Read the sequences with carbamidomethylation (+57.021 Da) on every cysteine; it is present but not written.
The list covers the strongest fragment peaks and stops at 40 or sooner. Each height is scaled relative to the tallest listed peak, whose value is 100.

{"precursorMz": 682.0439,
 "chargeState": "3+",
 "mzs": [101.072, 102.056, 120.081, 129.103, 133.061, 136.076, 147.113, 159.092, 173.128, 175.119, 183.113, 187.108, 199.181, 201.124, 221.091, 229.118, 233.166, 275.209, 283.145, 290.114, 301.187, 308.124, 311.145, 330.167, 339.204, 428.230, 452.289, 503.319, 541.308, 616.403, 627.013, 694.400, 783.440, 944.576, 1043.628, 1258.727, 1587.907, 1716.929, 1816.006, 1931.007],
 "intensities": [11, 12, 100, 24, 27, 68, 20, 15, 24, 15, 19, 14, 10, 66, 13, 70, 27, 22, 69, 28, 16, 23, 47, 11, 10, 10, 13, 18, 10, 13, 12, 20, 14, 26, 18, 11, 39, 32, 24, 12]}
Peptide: LDVETVESQVSQLILDKK (99%)
Modified residues: none; Calculated monoisotopic mass: 2043.1100 Da; Explained intensity: 45%; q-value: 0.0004; Protein's organism: Trypanosoma brucei
Fragment matches: 101.07 is immonium Q, 102.06 is immonium E, 129.10 is y1-H2O, 147.11 is y1, 187.11 is y3-NH3^2, 201.12 is a2, 229.12 is b2, 275.21 is y2, 330.17 is internal VET, 503.32 is y4, 616.40 is y5, 694.40 is y12^2, 944.58 is y8, 1043.63 is y9, 1258.73 is y11, 1587.91 is y14, 1716.93 is y15, 1816.01 is y16, 1931.01 is y17

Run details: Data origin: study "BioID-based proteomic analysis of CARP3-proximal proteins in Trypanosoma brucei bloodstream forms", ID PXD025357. Sample: Trypanosoma brucei. Digestion protease: trypsin. Mass spectrometer used: Q Exactive. Fragment m/z values are singly charged equivalents where a charge could be assigned, and as recorded otherwise.